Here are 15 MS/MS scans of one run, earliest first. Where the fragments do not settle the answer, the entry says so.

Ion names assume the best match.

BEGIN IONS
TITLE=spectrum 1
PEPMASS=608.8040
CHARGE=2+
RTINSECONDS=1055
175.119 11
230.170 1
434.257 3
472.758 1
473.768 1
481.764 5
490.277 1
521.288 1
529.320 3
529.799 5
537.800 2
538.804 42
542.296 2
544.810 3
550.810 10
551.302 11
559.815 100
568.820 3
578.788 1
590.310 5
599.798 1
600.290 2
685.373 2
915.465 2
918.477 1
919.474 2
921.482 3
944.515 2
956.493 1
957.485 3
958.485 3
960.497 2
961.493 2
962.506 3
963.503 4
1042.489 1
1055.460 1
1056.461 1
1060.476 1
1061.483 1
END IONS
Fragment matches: 559.815 = parent-H3PO4++; 175.119 = y(1); 590.310 = b(3)-H3PO4; 529.320 = y(4); 434.257 = b(1); 944.515 = b(6)-H3PO4; 600.290 = parent-NH3++; 685.373 = y(6)-H3PO4; 521.288 = b(2); 472.758 = b(6)-H3PO4++; 599.798 = parent-H2O++; 1042.489 = b(6)
Possible identities:
* [TMTpro]-ESS[Phospho]PTRR (prob. 0.95)
Theoretical neutral mass: 1215.5934 Da | Explained intensity: 53% | Bonds covered: 4 of 6

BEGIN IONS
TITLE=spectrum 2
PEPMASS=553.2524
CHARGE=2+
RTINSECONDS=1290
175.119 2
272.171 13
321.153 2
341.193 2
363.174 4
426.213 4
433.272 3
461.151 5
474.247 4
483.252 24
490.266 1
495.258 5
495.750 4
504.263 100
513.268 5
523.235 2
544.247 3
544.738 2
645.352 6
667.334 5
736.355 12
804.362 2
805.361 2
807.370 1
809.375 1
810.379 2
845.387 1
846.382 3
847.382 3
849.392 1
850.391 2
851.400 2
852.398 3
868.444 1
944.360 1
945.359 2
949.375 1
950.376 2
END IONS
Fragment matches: nothing assigned
Possible identities: unassigned

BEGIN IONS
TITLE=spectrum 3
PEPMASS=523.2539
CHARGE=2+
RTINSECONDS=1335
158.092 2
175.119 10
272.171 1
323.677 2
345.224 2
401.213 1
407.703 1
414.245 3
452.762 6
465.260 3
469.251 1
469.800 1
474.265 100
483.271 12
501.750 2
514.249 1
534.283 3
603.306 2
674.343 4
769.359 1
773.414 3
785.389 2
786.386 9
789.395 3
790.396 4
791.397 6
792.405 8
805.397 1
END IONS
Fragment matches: 474.265 = parent-H3PO4++; 175.119 = y(1); 674.343 = b(5)-H3PO4; 773.414 = b(6)-H3PO4; 414.245 = y(4)-H3PO4; 534.283 = b(3); 345.224 = y(3); 603.306 = b(4)-H3PO4; 158.092 = y(1)-NH3; 514.249 = parent-H2O++
Possible identities:
* [TMTpro]-GGDS[Phospho]AVR (prob. 0.70)

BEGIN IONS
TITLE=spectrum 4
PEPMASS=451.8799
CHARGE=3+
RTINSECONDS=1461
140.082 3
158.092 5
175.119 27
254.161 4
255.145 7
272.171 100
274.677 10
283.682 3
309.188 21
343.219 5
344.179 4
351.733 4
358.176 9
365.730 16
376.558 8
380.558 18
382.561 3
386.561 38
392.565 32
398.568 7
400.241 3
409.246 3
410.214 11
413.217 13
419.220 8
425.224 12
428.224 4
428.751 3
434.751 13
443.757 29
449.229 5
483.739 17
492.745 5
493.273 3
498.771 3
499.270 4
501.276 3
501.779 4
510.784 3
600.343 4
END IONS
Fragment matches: 272.171 = y(2); 175.119 = y(1); 309.188 = b(3)-H3PO4++; 365.730 = b(4)-H3PO4++; 274.677 = b(2)++; 358.176 = b(3)++; 419.220 = parent-H3PO4+++; 255.145 = y(2)-NH3; 492.745 = b(6)-H3PO4++; 158.092 = y(1)-NH3; 449.229 = b(5)-H2O++; 254.161 = y(2)-H2O; 428.224 = y(4)-H3PO4; 409.246 = b(5)-H3PO4++
Possible identities:
* [TMTpro]-SRS[Phospho]LSS[Phospho]PR (prob. 0.90)
* [TMTpro]-S[Phospho]RSLSS[Phospho]PR (prob. 0.05)
Theoretical neutral mass: 1352.6175 Da | Explained intensity: 47% | Bonds covered: 4 of 7 | Protein's organism: Homo sapiens

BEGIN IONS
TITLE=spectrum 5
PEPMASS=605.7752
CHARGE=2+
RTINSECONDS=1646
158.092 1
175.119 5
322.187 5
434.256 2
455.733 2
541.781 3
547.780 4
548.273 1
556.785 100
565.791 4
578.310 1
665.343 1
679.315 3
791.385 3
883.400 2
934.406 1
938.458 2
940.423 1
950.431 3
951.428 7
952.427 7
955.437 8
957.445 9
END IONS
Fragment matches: 556.785 = parent-H3PO4++; 322.187 = y(2); 175.119 = y(1); 679.315 = y(7)-H3PO4; 791.385 = b(6)-H3PO4; 434.256 = b(1); 938.458 = b(7)-H3PO4; 578.310 = b(3); 158.092 = y(1)-NH3; 665.343 = b(4)
Possible identities:
* [TMTpro]-EGSSGS[Phospho]FR (prob. 0.85)
* [TMTpro]-EGSS[Phospho]GSFR (prob. 0.05)
Theoretical neutral mass: 1209.5352 Da | Explained intensity: 70% | Bonds covered: 5 of 7 | Protein's organism: Homo sapiens

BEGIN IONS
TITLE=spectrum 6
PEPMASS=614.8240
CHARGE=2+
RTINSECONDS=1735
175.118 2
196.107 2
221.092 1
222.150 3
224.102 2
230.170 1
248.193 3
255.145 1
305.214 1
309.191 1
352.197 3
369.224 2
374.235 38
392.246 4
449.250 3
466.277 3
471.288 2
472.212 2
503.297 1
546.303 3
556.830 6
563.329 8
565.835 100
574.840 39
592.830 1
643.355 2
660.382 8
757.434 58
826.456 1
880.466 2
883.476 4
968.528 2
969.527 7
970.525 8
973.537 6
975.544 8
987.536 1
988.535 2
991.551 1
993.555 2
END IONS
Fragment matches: 565.835 = parent-H3PO4++; 757.434 = y(7); 563.329 = y(5); 660.382 = y(6); 466.277 = y(4); 546.303 = y(5)-NH3; 352.197 = y(3)-NH3; 449.250 = y(4)-NH3; 175.118 = y(1); 643.355 = y(6)-NH3; 471.288 = b(2)-H3PO4; 472.212 = b(1); 369.224 = y(3); 305.214 = tag ion; 255.145 = y(2)-NH3
Possible identities:
* [TMTpro]-S[Phospho]PPPPPPR (prob. 0.99)
Theoretical neutral mass: 1227.6338 Da | Explained intensity: 57% | Bonds covered: 6 of 7

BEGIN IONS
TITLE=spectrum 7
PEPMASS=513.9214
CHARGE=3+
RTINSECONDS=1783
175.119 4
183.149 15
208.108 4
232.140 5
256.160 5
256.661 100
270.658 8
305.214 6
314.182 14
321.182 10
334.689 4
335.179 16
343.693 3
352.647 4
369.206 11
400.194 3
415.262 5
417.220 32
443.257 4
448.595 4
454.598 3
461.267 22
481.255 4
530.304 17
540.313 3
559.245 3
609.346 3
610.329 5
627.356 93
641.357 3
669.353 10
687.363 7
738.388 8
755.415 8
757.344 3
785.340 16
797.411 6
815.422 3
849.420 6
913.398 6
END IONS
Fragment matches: 627.356 = y(6); 417.220 = y(4); 461.267 = b(2)-H3PO4; 530.304 = y(5); 785.340 = b(4); 314.182 = y(6)++; 738.388 = y(7)-NH3; 755.415 = y(7); 687.363 = b(4)-H3PO4; 305.214 = tag ion; 913.398 = b(5); 610.329 = y(6)-NH3; 232.140 = y(2); 175.119 = y(1); 815.422 = b(5)-H3PO4; 757.344 = a(4); 400.194 = y(4)-NH3; 559.245 = b(2)
Possible identities:
* [TMTpro]-SS[Phospho]PEQPIGQGR (prob. 0.80)
* [TMTpro]-S[Phospho]SPEQPIGQGR (prob. 0.20)
Protein's organism: Homo sapiens

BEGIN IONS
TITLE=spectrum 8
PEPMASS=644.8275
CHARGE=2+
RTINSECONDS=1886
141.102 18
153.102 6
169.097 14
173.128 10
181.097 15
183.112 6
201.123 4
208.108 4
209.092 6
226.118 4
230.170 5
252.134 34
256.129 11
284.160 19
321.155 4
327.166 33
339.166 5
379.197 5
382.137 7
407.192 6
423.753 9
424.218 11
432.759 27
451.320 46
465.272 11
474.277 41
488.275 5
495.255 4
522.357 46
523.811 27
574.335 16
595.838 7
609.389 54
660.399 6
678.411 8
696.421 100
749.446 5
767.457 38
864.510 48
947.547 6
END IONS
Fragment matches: nothing assigned
Possible identities: unknown

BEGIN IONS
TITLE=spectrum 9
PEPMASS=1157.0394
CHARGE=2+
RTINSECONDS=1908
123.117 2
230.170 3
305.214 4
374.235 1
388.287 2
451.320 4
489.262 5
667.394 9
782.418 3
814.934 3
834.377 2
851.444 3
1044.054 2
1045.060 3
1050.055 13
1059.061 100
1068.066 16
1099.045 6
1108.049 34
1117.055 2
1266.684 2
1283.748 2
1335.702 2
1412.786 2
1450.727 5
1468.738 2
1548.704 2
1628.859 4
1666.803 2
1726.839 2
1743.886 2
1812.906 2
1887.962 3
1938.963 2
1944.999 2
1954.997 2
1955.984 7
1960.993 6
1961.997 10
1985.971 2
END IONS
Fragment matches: 1108.049 = parent-H3PO4++; 667.394 = y(3); 489.262 = b(2)-H3PO4; 1628.859 = y(9)-H3PO4; 305.214 = tag ion; 451.320 = y(1); 782.418 = y(4); 814.934 = y(9)-H3PO4++; 851.444 = y(5)-H3PO4; 1283.748 = y(6)-H3PO4; 1266.684 = b(6)-H3PO4; 1548.704 = b(8)-H3PO4; 834.377 = b(5)-H3PO4; 1726.839 = y(9); 1412.786 = y(7)-H3PO4; 1743.886 = y(10)-H3PO4
Possible identities:
* [TMTpro]-S[Phospho]DSEEK[TMTpro]S[Phospho]DSEK[TMTpro] (prob. 0.99)
Theoretical neutral mass: 2312.0644 Da | Explained intensity: 30% | Bonds covered: 4 of 10 | Protein's organism: Homo sapiens

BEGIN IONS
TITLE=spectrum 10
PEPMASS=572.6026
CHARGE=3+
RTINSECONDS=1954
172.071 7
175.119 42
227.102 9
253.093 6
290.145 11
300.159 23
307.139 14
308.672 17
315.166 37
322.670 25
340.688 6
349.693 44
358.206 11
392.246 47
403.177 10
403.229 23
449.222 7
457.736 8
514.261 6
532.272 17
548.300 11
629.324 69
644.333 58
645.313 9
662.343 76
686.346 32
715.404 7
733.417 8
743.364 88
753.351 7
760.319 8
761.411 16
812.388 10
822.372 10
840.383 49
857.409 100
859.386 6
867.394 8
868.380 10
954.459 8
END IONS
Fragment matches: 857.409 = y(8); 743.364 = y(7); 662.343 = b(4)-H3PO4; 629.324 = y(5); 840.383 = y(8)-NH3; 392.246 = b(1); 175.119 = y(1); 315.166 = y(5)++; 686.346 = y(6); 403.229 = y(3); 532.272 = y(4); 761.411 = b(5)-H3PO4; 548.300 = b(3)-H3PO4; 290.145 = y(2); 227.102 = int. PE; 760.319 = b(4); 172.071 = int. NG; 514.261 = y(4)-H2O; 859.386 = b(5)
Possible identities:
* [TMTpro]-SSS[Phospho]NVNGGPELDR (prob. 0.65)
* [TMTpro]-SS[Phospho]SNVNGGPELDR (prob. 0.30)
Protein's organism: Homo sapiens

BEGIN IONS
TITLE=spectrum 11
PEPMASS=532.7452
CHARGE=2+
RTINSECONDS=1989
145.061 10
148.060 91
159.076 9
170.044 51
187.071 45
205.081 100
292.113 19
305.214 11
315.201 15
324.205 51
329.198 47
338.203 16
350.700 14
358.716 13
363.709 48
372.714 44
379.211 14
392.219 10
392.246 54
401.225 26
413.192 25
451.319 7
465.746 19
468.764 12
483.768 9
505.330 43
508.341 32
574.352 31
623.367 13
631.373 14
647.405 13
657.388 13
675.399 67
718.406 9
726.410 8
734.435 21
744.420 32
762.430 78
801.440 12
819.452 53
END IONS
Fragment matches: nothing assigned
Possible identities: unidentified

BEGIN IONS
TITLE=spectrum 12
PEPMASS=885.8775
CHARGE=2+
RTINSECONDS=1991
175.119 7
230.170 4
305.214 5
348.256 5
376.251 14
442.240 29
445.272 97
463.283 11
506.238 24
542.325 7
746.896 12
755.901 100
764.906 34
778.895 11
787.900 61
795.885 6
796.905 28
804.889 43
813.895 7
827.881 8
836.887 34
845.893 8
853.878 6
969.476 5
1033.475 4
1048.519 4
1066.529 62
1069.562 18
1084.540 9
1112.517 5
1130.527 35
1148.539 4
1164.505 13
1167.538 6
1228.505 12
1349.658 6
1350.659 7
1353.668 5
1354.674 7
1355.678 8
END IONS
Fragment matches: 445.272 = b(2)-H3PO4; 1130.527 = y(10)-H3PO4; 836.887 = parent-H3PO4++; 442.240 = y(4)-CH4SO; 506.238 = y(4); 376.251 = b(1); 1164.505 = y(10)-CH4SO; 1228.505 = y(10); 175.119 = y(1); 542.325 = b(3)-H3PO4; 1167.538 = b(8)-H3PO4; 853.878 = parent-CH4SO++; 348.256 = a(1); 305.214 = tag ion; 1033.475 = y(9)-H3PO4
Possible identities:
* [TMTpro]-AS[Phospho]PPPTYS[Phospho]PSM[Oxidation]R (prob. 0.80)
* [TMTpro]-AS[Phospho]PPPT[Phospho]YSPSM[Oxidation]R (prob. 0.05)
Protein's organism: Homo sapiens

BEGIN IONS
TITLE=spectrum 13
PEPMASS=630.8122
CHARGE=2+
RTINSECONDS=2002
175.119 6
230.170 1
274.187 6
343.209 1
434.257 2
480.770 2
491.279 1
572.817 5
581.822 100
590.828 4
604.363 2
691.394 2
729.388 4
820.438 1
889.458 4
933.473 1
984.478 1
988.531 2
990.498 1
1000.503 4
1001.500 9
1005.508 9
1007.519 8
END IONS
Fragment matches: 581.822 = parent-H3PO4++; 175.119 = y(1); 274.187 = y(2); 889.458 = b(6)-H3PO4; 729.388 = y(7)-H3PO4; 604.363 = b(3); 434.257 = b(1); 988.531 = b(7)-H3PO4; 691.394 = b(4); 820.438 = b(5); 343.209 = y(3)-H3PO4; 491.279 = b(2)
Possible identities:
* [TMTpro]-EGLSES[Phospho]VR (prob. 0.98)
Theoretical neutral mass: 1259.6083 Da | Explained intensity: 74% | Bonds covered: 7 of 7 | Protein's organism: Homo sapiens

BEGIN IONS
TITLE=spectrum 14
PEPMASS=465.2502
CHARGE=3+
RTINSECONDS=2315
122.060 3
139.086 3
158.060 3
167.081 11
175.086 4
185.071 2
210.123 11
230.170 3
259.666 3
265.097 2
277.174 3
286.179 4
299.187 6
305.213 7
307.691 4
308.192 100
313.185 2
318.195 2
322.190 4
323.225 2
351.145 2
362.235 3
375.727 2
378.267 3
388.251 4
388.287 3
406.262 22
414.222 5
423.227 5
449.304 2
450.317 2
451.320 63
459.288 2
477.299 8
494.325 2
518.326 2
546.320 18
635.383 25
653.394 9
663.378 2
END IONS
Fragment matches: nothing assigned
Possible identities: unidentified

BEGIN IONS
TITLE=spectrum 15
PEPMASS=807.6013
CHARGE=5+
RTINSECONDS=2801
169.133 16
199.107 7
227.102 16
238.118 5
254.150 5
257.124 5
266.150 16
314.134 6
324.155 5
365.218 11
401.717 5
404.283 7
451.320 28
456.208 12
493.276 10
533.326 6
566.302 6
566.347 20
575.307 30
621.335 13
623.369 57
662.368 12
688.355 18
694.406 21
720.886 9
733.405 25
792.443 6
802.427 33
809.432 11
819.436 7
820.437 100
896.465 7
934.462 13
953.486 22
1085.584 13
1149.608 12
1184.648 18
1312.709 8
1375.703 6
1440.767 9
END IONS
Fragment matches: 820.437 = b(5); 623.369 = y(3); 802.427 = b(5)-H2O; 575.307 = y(9)++; 451.320 = y(1); 733.405 = b(4); 953.486 = y(7); 694.406 = y(4); 566.347 = y(2); 1184.648 = b(9); 688.355 = y(11)++; 266.150 = int. PPA; 227.102 = int. PE; 621.335 = int. PPAVQQ; 1085.584 = b(8); 1149.608 = y(9); 662.368 = b(3); 456.208 = int. PVGSD; 365.218 = int. PPAV; 809.432 = y(5); 493.276 = int. PPAVQ; 1440.767 = b(11); 1312.709 = b(10); 199.107 = int. PT; 896.465 = y(6); 404.283 = b(1); 314.134 = int. PTD; 792.443 = a(5); 533.326 = b(2); 1375.703 = y(11); 566.302 = y(9)-H2O++; 254.150 = int. PVG; 257.124 = int. QQ; 324.155 = int. PEP
Possible identities:
* [TMTpro]-VEEASPPAVQQPTDPAS[Phospho]PTVATTPEPVGSDAGDK[TMTpro] (prob. 0.60)
* [TMTpro]-VEEASPPAVQQPTDPASPTVATT[Phospho]PEPVGSDAGDK[TMTpro] (prob. 0.15)
* [TMTpro]-VEEASPPAVQQPT[Phospho]DPASPTVATTPEPVGSDAGDK[TMTpro] (prob. 0.10)
* [TMTpro]-VEEASPPAVQQPTDPASPT[Phospho]VATTPEPVGSDAGDK[TMTpro] (prob. 0.05)
Protein's organism: Homo sapiens

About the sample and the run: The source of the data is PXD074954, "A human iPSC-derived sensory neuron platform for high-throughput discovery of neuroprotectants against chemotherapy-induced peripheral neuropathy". Sample species: Homo sapiens. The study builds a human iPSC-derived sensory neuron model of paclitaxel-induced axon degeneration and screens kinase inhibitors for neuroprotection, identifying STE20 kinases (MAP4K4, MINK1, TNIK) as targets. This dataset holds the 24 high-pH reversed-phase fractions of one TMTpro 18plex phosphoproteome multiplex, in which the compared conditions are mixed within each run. Experimental condition: run type: fraction series; extract: Fe-NTA phosphopeptide enrichment; fraction: 7. Digestion protease: trypsin. The measurements used Orbitrap Ascend as the mass spectrometer and HCD for fragmentation.